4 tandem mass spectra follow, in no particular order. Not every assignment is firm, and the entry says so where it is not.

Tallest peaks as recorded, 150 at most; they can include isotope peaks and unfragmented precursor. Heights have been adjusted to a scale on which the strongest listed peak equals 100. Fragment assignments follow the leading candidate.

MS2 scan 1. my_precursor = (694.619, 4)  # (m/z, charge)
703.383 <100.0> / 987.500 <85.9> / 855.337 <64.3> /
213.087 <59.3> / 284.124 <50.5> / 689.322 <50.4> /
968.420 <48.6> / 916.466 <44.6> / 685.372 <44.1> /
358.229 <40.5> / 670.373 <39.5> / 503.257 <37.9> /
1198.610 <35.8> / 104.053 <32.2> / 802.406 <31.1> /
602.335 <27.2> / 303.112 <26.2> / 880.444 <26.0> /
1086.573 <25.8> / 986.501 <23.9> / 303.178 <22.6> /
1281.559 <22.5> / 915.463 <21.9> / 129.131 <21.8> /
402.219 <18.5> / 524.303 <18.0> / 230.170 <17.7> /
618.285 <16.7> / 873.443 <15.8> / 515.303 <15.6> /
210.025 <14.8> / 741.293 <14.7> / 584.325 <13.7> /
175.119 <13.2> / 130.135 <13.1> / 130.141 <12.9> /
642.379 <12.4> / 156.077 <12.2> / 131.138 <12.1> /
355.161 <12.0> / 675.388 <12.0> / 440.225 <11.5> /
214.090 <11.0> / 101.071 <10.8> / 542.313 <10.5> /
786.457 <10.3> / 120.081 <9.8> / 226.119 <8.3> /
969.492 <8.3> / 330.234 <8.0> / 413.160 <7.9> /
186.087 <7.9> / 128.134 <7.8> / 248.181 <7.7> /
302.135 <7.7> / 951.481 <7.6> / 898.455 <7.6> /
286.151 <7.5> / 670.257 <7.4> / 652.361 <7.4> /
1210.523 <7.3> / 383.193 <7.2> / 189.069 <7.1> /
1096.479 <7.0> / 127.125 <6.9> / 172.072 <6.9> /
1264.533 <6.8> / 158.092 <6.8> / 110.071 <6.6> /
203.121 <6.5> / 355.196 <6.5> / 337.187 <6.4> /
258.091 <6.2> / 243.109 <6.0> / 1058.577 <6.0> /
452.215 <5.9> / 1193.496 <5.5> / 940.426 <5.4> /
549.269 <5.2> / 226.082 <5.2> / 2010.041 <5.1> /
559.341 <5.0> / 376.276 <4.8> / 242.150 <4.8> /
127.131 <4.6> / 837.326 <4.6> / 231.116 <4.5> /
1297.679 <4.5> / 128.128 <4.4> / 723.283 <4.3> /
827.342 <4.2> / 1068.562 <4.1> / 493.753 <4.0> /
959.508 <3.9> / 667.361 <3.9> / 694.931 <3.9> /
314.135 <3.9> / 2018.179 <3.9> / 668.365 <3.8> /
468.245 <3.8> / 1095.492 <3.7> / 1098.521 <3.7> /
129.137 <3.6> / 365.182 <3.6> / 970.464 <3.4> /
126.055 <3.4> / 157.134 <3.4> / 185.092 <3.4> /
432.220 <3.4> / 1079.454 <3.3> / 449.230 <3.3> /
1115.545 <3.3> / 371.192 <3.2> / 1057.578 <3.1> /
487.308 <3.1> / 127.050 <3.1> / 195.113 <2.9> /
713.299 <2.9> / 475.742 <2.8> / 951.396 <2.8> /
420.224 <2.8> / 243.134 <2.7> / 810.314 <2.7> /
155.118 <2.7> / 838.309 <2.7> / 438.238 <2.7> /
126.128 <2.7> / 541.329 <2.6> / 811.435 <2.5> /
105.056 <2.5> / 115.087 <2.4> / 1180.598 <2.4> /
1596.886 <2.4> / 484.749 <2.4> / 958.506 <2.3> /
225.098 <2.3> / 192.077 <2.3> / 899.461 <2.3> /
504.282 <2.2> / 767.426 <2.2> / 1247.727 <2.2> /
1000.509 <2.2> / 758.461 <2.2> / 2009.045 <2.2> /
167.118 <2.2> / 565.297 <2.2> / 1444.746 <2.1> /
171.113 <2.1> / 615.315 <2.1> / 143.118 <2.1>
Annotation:
| m/z | ion |
|---|---|
| 156.077 | y_1 +H |
| 413.160 | y_3 +PC(cam) |
| 1000.509 | y_6 +TK(tmt)E |
| 1198.610 | y_8 +PT |
| 1297.679 | y_9 +V |
| 1444.746 | y_10 +F |
| 2009.045 | y_15 |
| 358.229 | b_1 +(tmt)-Q |
| 542.313 | b_3 +PS |
| 670.373 | b_4 +Q |
| 767.426 | b_5 +P |
| 1180.598 | y_8-H2O |
| 524.303 | b_3-H2O |
| 652.361 | b_4-H2O |
| 330.234 | a_1 |
| 642.379 | a_4 |
| 101.071 | Imm-Q |
| 110.071 | Imm-H |
| 120.081 | Imm-F |
| 230.170 | intact tag |
| 126.128 | reporter ion |
| 127.125 | reporter ion |
| 127.131 | reporter ion |
| 128.128 | reporter ion |
| 128.134 | reporter ion |
| 129.131 | reporter ion |
| 129.137 | reporter ion |
| 130.135 | reporter ion |
| 130.141 | reporter ion |
| 131.138 | reporter ion |
| 2010.041 | y_15 isotope |
Shortlist:
1. (tmt)-QPSQPPPQEIFVPTTK(tmt)EPC(cam)H (confidence 0.80)

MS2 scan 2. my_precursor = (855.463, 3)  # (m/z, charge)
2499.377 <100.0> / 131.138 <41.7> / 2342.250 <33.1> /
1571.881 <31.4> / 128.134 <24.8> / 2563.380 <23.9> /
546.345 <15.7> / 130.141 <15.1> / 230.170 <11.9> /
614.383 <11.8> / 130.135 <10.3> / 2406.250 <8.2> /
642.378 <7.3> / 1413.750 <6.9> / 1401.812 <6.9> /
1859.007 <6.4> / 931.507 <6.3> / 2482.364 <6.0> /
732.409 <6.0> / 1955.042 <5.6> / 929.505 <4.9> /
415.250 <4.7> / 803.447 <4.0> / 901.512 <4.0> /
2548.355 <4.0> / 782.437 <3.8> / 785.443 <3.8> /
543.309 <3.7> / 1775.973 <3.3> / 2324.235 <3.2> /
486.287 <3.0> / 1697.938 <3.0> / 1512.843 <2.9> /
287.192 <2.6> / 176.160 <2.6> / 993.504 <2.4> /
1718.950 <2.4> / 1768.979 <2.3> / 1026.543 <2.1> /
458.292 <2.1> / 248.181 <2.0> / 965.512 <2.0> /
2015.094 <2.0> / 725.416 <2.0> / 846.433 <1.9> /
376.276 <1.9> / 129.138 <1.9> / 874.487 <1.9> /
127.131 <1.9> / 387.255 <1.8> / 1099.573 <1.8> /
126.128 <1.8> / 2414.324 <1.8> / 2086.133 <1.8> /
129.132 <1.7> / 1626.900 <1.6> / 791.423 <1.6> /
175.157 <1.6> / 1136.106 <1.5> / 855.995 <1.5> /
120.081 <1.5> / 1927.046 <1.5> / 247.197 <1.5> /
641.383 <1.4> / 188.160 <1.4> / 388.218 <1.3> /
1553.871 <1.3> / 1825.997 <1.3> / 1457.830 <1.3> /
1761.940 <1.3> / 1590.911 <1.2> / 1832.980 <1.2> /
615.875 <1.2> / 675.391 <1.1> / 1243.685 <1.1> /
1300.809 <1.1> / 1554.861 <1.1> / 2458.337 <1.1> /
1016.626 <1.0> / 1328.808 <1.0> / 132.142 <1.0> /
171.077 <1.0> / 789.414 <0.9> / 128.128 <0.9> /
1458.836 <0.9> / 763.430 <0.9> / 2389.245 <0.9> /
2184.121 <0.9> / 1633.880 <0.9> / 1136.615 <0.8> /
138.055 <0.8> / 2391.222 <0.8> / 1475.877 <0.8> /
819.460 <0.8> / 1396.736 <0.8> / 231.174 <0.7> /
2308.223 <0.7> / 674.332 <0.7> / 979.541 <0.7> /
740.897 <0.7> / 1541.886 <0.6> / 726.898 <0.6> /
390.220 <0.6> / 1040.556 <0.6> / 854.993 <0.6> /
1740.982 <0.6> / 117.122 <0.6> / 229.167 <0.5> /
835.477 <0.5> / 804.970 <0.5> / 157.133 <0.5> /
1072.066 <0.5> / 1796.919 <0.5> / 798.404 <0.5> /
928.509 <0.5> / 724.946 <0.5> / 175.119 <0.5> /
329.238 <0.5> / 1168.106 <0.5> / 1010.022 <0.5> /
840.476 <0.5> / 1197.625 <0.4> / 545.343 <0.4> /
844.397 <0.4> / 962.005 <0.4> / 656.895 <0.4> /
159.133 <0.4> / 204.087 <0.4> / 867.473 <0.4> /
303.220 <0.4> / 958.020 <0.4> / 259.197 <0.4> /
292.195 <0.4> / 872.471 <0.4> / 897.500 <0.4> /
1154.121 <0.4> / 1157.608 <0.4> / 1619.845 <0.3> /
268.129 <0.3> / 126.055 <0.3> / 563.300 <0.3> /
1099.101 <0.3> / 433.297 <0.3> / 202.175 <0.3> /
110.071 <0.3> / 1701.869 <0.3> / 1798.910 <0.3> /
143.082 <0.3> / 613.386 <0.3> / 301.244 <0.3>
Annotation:
| m/z | ion |
|---|---|
| 376.276 | y_1 +K(tmt) |
| 433.297 | y_2 +G |
| 546.345 | y_3 +P(ox) |
| 675.391 | y_4 +E |
| 732.409 | y_5 +G |
| 803.447 | y_6 +A |
| 874.487 | y_7 +A |
| 931.507 | y_8 +G |
| 1401.812 | y_10 +P(ox)K(tmt) |
| 1571.881 | y_12 +P(ox)G |
| 1718.950 | y_13 +F |
| 1775.973 | y_14 +G |
| 962.005 | y_15²⁺ +M(ox) |
| 287.192 | b_1 +(tmt)-G |
| 415.250 | b_2 +Q |
| 486.287 | b_3 +A |
| 543.309 | b_4 +G |
| 642.378 | b_5 +V |
| 789.414 | b_6 +M(ox) |
| 846.433 | b_7 +G |
| 993.504 | b_8 +F |
| 1633.880 | b_12 |
| 1761.940 | b_14 +GA |
| 1832.980 | b_15 +A |
| 1010.022 | b_17²⁺ +GE |
| 785.443 | y_6-H2O |
| 1553.871 | y_12-H2O |
| 1859.007 | y_15-CH4SO |
| 2015.094 | y_17-CH4SO |
| 2086.133 | y_18-CH4SO |
| 725.416 | b_6-CH4SO |
| 782.437 | b_7-CH4SO |
| 929.505 | b_8-CH4SO |
| 1099.573 | b_10-CH4SO |
| 1626.900 | b_13-CH4SO |
| 1697.938 | b_14-CH4SO |
| 872.471 | b_14-H2O²⁺ |
| 1768.979 | b_15-CH4SO |
| 1825.997 | b_16-CH4SO |
| 1955.042 | b_17-CH4SO |
| 259.197 | a_1 |
| 387.255 | a_2 |
| 458.292 | a_3 |
| 614.383 | a_5 |
| 965.512 | a_8 |
| 641.383 | int. P(ox)GP(ox)K(tmt) |
| 120.081 | Imm-F |
| 230.170 | intact tag |
| 126.128 | reporter ion |
| 127.131 | reporter ion |
| 128.128 | reporter ion |
| 128.134 | reporter ion |
| 129.132 | reporter ion |
| 129.138 | reporter ion |
| 130.135 | reporter ion |
| 130.141 | reporter ion |
| 131.138 | reporter ion |
| 132.142 | reporter ion isotope |
| 231.174 | intact tag isotope |
| 1554.861 | y_12-H2O isotope |
Shortlist:
1. (tmt)-GQAGVM(ox)GFP(ox)GP(ox)K(tmt)GAAGEP(ox)GK(tmt) (confidence 0.75)

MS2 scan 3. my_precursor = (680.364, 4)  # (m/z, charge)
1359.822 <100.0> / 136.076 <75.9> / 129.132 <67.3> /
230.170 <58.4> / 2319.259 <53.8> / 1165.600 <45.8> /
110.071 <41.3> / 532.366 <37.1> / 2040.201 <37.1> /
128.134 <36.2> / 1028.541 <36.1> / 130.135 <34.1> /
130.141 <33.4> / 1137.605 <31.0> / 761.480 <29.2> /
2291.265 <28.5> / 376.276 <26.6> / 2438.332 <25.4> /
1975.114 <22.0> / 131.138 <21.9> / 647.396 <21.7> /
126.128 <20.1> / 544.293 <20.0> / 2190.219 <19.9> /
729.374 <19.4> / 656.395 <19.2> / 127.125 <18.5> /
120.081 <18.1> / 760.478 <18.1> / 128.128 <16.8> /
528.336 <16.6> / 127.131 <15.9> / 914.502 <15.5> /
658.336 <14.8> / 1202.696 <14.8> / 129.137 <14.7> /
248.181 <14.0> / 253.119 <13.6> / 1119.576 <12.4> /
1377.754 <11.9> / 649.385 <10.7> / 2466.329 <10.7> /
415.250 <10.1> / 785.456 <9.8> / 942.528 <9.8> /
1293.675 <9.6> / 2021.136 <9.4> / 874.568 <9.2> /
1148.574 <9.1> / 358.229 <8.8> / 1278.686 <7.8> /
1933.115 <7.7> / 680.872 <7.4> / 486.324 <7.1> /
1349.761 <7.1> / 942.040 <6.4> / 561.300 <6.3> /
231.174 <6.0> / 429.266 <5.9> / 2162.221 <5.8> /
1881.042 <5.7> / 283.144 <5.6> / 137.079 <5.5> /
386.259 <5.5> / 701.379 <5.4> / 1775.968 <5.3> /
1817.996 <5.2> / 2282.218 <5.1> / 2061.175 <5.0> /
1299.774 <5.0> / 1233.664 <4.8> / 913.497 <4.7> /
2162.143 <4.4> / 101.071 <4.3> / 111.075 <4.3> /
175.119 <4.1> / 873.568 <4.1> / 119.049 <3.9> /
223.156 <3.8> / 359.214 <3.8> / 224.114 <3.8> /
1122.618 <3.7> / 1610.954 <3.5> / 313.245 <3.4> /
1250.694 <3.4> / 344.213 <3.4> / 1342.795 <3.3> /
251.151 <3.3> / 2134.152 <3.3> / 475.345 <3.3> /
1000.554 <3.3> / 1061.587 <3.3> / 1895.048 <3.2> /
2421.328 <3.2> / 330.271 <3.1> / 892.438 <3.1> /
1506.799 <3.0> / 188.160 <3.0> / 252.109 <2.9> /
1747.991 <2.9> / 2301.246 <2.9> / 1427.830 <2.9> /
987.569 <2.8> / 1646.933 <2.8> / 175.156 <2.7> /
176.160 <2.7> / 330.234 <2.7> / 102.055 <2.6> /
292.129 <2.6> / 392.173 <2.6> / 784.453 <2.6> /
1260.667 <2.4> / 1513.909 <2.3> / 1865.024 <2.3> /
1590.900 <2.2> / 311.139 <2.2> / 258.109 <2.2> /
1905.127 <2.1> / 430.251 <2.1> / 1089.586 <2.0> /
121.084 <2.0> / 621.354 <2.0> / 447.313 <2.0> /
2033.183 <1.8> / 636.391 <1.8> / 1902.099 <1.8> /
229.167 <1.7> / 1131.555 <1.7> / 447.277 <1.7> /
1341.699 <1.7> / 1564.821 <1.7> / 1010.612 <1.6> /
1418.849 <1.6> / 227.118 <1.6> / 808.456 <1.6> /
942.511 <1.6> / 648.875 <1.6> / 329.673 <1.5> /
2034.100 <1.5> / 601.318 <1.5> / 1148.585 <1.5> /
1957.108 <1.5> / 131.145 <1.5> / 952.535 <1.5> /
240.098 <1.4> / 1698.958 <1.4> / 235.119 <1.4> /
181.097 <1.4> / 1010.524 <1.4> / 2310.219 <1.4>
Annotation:
| m/z | ion |
|---|---|
| 253.119 | y_2 +YA |
| 1341.699 | y_9 |
| 1698.958 | y_10 +K(tmt) |
| 358.229 | b_1 +(tmt)-Q |
| 429.266 | b_2 +A |
| 544.293 | b_3 +N(deam) |
| 601.318 | b_4 +G |
| 658.336 | b_5 +G |
| 729.374 | b_6 +A |
| 892.438 | b_7 +Y |
| 1377.754 | b_9 +QK(tmt) |
| 1933.115 | b_12 +PTK(tmt) |
| 2061.175 | b_13 +Q |
| 2190.219 | b_14 +E |
| 2319.259 | b_15 +E |
| 2466.329 | b_16 +F |
| 1233.664 | b_16²⁺ |
| 2301.246 | b_15-H2O |
| 330.234 | a_1 |
| 701.379 | a_6 |
| 1349.761 | a_9 |
| 1905.127 | a_12 |
| 2033.183 | a_13 |
| 2162.221 | a_14 |
| 2291.265 | a_15 |
| 2438.332 | a_16 |
| 292.129 | int. GAY |
| 649.385 | int. YQK(tmt) |
| 942.511 | int. PTK(tmt)QEE |
| 101.071 | Imm-Q |
| 102.055 | Imm-E |
| 120.081 | Imm-F |
| 136.076 | Imm-Y |
| 230.170 | intact tag |
| 126.128 | reporter ion |
| 127.125 | reporter ion |
| 127.131 | reporter ion |
| 128.128 | reporter ion |
| 128.134 | reporter ion |
| 129.132 | reporter ion |
| 129.137 | reporter ion |
| 130.135 | reporter ion |
| 130.141 | reporter ion |
| 131.138 | reporter ion |
| 131.145 | reporter ion |
| 121.084 | Imm-F isotope |
| 137.079 | Imm-Y isotope |
| 231.174 | intact tag isotope |
Shortlist:
1. (tmt)-QAN(deam)GGAYQK(tmt)PTK(tmt)QEEFYA (confidence 0.99)

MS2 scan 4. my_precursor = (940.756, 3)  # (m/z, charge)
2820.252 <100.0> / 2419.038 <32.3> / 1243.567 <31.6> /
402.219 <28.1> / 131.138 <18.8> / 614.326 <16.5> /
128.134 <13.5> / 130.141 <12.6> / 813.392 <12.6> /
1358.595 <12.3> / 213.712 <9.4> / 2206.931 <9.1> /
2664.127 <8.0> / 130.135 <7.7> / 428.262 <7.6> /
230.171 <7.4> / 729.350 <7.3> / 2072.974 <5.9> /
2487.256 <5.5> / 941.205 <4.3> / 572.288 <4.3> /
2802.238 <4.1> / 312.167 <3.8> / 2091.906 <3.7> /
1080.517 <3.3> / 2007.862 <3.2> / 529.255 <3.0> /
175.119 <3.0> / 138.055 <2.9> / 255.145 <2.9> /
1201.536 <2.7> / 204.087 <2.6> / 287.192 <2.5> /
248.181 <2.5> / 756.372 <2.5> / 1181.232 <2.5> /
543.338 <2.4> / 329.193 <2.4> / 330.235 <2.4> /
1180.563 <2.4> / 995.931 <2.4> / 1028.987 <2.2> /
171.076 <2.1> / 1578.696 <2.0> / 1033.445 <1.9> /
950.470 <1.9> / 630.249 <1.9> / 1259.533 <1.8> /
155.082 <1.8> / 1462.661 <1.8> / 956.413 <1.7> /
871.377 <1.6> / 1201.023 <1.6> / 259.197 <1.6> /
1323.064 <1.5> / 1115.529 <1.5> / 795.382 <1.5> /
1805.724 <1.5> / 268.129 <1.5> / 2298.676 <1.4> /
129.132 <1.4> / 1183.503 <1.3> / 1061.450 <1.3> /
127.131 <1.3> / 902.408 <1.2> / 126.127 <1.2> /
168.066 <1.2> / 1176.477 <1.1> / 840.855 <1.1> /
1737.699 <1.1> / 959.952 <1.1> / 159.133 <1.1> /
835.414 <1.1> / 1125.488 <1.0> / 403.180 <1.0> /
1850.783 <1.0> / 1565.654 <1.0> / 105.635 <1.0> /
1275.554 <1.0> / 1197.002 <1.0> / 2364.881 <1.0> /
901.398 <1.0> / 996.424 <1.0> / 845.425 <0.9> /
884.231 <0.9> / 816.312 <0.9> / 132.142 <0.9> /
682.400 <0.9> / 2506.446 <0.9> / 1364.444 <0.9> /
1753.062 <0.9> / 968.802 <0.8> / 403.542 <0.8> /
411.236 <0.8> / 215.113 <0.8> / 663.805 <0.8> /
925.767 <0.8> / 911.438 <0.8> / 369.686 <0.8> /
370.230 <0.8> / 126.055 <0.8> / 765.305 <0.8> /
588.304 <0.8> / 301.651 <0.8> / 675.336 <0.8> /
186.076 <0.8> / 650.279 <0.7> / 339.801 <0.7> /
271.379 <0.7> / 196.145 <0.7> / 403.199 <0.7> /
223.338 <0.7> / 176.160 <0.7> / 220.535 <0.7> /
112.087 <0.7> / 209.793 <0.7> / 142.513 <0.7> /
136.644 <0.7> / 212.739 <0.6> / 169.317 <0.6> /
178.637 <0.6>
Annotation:
| m/z | ion |
|---|---|
| 175.119 | y_1 +R |
| 329.193 | y_3 +GP |
| 428.262 | y_4 +V |
| 614.326 | y_6 +GE |
| 729.350 | y_7 +D |
| 901.398 | y_9 +GD |
| 529.255 | y_10²⁺ +R |
| 1243.567 | y_12 +GE |
| 1358.595 | y_13 +D |
| 2007.862 | y_20 |
| 2419.038 | y_25 |
| 287.192 | b_1 +(tmt)-G |
| 402.219 | b_2 +D |
| 572.288 | b_4 +P(ox)G |
| 756.372 | b_6 +PS |
| 813.392 | b_7 +G |
| 1080.517 | b_10 +PP(ox)G |
| 1462.661 | b_14 |
| 2091.906 | b_20 |
| 2206.931 | b_21 +D |
| 1197.002 | b_23²⁺ +GE |
| 255.145 | y_2-NH3 |
| 312.167 | y_3-NH3 |
| 411.236 | y_4-NH3 |
| 995.931 | y_20-NH3²⁺ |
| 1201.023 | y_25-H2O²⁺ |
| 795.382 | b_7-H2O |
| 259.197 | a_1 |
| 2820.252 | precursor |
| 155.082 | int. GP |
| 171.076 | int. P(ox)G |
| 268.129 | int. P(ox)GP |
| 112.087 | Imm-R-NH3 |
| 230.171 | intact tag |
| 126.127 | reporter ion |
| 127.131 | reporter ion |
| 128.134 | reporter ion |
| 129.132 | reporter ion |
| 130.135 | reporter ion |
| 130.141 | reporter ion |
| 131.138 | reporter ion |
| 132.142 | reporter ion isotope |
| 996.424 | y_20-NH3²⁺ isotope |
Shortlist:
1. (tmt)-GDP(ox)GPSGPP(ox)GPP(ox)GDDGERGDDGEVGPR (confidence 0.65)

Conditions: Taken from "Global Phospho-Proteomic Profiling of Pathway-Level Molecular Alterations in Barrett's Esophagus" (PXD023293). The sample comes from Homo sapiens. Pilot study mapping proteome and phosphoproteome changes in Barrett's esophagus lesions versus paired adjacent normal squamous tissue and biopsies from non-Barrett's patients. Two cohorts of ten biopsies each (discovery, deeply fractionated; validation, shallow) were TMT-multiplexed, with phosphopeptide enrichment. Protease: trypsin. MS/MS acquired on Q Exactive HF-X. Fragment m/z values are singly charged equivalents where a charge could be assigned, and as recorded otherwise.